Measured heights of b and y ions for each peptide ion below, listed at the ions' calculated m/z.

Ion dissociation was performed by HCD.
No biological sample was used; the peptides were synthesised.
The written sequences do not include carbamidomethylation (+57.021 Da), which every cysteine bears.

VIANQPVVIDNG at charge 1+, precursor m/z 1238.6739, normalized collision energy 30
    [213.160:37.0] b2
    [284.197:23.0] b3
    [398.240:29.0] b4
    [517.262:22.0] y5
    [526.298:82.0] b5
    [623.351:29.0] b6
    [713.383:100.0] y7
    [722.420:52.0] b7
    [821.488:40.0] b8
    [934.572:15.0] b9

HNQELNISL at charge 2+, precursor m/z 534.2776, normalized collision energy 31
    [110.071:10.0] H immonium
    [132.102:18.0] y1
    [219.134:45.0] y2
    [252.109:10.0] b2
    [255.109:4.0] b4^2+
    [311.651:4.0] b5^2+
    [332.218:1.0] y3
    [368.672:4.0] b6^2+
    [380.168:6.0] b3
    [425.214:5.0] b7^2+
    [468.730:3.0] b8^2+
    [509.210:35.0] b4
    [622.294:27.0] b5
    [736.337:100.0] b6
    [849.421:22.0] b7
    [936.453:3.0] b8

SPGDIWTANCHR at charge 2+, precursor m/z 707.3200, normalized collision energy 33
    [175.119:21.0] y1
    [185.092:12.0] b2
    [242.114:5.0] b3
    [312.178:5.0] y2
    [357.140:50.0] b4
    [470.225:11.0] b5
    [472.209:5.0] y3
    [529.253:3.0] y8^2+
    [586.251:14.0] y4
    [615.278:3.0] y10^2+
    [656.304:3.0] b6
    [657.289:30.0] y5
    [663.804:16.0] y11^2+
    [758.336:64.0] y6
    [942.432:5.0] b9
    [944.416:100.0] y7
    [1057.500:23.0] y8
    [1172.527:10.0] y9
    [1229.548:20.0] y10

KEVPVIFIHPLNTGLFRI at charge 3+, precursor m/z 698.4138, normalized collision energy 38
    [132.102:7.0] y1
    [258.145:15.0] b2
    [357.213:22.0] b3
    [515.806:6.0] y9^2+
    [553.334:4.0] b5
    [584.335:3.0] y10^2+
    [605.377:8.0] y5
    [666.419:5.0] b6
    [706.425:8.0] y6
    [714.411:3.0] y12^2+
    [813.487:6.0] b7
    [820.468:25.0] y7
    [869.014:5.0] y15^2+
    [933.552:12.0] y8
    [1030.604:100.0] y9
    [1167.663:39.0] y10
    [1280.747:8.0] y11
    [1427.816:6.0] y12

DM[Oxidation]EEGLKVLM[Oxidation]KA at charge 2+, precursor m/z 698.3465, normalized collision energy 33
    [218.150:83.0] y2
    [263.070:100.0] b2
    [365.185:42.0] y3
    [392.112:46.0] b3
    [438.273:2.0] y8^2+
    [459.715:2.0] b8^2+
    [478.269:28.0] y4
    [502.794:9.0] y9^2+
    [521.155:12.0] b4
    [567.315:14.0] y10^2+
    [577.338:19.0] y5
    [578.176:10.0] b5
    [640.833:13.0] y11^2+
    [653.823:2.0] b11^2+
    [691.260:13.0] b6
    [705.433:25.0] y6
    [818.517:4.0] y7
    [819.355:3.0] b7
    [875.538:26.0] y8
    [918.424:14.0] b8
    [1004.581:12.0] y9
    [1031.508:9.0] b9
    [1133.623:13.0] y10
    [1178.543:2.0] b10

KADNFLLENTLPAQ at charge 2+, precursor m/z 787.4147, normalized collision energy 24
    [147.076:13.0] y1
    [218.114:4.0] y2
    [315.166:100.0] y3
    [428.250:3.0] y4
    [573.793:3.0] b10^2+
    [643.341:1.0] y6
    [678.862:1.0] b12^2+
    [689.362:3.0] b6
    [772.384:2.0] y7
    [802.446:4.0] b7
    [885.468:1.0] y8
    [931.488:3.0] b8
    [1045.531:1.0] b9
    [1146.579:4.0] b10
    [1259.663:55.0] y11
    [1427.753:3.0] b13

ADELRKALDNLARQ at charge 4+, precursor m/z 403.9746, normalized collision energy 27
    [147.076:4.0] y1
    [187.071:8.0] b2
    [244.153:4.0] y4^2+
    [303.178:23.0] y2
    [316.114:4.0] b3
    [374.215:100.0] y3
    [392.719:2.0] b7^2+
    [433.261:2.0] y11^3+
    [449.261:6.0] b8^2+
    [476.276:6.0] y12^3+
    [487.299:13.0] y4
    [489.607:1.0] b13^3+
    [506.775:13.0] b9^2+
    [514.618:18.0] y13^3+
    [563.796:20.0] b10^2+
    [585.299:2.0] b5
    [601.342:4.0] y5
    [713.394:2.0] b6
    [716.369:2.0] y6
    [897.515:2.0] b8